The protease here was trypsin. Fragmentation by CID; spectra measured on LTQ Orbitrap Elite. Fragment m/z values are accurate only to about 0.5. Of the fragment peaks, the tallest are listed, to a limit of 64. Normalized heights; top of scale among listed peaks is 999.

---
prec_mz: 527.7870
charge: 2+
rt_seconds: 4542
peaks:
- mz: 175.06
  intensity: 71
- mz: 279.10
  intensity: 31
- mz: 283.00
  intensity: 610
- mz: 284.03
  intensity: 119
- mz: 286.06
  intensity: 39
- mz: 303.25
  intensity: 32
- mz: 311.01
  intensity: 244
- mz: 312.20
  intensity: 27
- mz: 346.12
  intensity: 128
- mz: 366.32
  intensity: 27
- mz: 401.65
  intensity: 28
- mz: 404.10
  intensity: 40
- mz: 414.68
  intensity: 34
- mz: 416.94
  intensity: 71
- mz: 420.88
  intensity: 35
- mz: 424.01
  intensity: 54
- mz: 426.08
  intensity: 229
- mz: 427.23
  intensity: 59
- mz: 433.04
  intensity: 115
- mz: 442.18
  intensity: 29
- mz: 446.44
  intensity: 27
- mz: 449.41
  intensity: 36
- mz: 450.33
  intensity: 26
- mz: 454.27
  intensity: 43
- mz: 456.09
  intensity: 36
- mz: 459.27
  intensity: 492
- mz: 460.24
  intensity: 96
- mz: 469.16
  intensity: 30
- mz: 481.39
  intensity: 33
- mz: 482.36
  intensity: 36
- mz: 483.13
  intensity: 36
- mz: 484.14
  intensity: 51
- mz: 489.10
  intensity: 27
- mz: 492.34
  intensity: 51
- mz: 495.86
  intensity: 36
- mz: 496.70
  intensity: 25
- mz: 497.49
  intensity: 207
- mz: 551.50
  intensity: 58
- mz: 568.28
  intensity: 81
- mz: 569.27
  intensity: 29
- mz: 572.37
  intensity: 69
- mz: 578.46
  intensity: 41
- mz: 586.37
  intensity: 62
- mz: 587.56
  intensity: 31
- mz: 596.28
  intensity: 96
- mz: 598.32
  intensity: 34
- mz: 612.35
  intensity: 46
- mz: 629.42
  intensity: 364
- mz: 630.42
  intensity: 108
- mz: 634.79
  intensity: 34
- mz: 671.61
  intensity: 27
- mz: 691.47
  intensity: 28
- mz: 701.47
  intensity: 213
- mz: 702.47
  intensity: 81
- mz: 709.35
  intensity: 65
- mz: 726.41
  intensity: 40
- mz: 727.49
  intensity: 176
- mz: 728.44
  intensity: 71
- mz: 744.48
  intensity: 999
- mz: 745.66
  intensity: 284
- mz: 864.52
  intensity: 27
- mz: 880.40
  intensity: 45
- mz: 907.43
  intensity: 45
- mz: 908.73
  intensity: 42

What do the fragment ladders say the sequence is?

With a charge of 2+, the precursor at m/z 527.7870 amounts to 1053.559 Da as a neutral molecule.

With water plus a proton (19.018) as the starting point, the y ladder from the C-terminus reads:
y1 175.06: +156.04 = R
y(n) 346.12: +171.06 = tentatively G + N, order unknown
y(n) 459.27: +113.15 = L/I
y(n) 572.37: +113.10 = L/I
y(n) 629.42: +57.05 = G
y(n) 744.48: +115.06 = D
y(n) 907.43: +162.95 = Y
What is left from the last y ion to MH+: 147.14 = F

The b series goes from the N-terminus, and its starting value is a proton (1.007):
b2 311.01: +310.00 = tentatively F + Y, or M(+15.99) + Y, order unknown
b3 426.08: +115.07 = D
b5 596.28: +170.20 = tentatively A + V, or G + L/I, order unknown
b6 709.35: +113.07 = L/I
b(n) 880.40: +171.05 = tentatively G + N, order unknown
Last b ion to MH+ minus water: 156.16 = R

Result: FYDGLL[gap 171.05]R, incomplete where a mass is shown. Read L as L or I.

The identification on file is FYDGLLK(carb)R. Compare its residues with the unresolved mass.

171.05 Da is K(carb), whose residues add up to 171.101.
Calculated mass 1053.561 Da; observed 1053.559 Da.

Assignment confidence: 90%
Identified fragments:
- y1, 175.06
- a2, 283.00
- b2, 311.01
- y2, 346.12
- b3, 426.08
- b3 isotope, 427.23
- y7²⁺, 454.27
- y3, 459.27
- y3 isotope, 460.24
- a5, 568.28
- y4, 572.37
- b5, 596.28
- y5-NH3, 612.35
- y5, 629.42
- y5 isotope, 630.42
- b6, 709.35
- y6-H2O, 726.41
- y6, 744.48
- y6 isotope, 745.66
- b7, 880.40
- y7, 907.43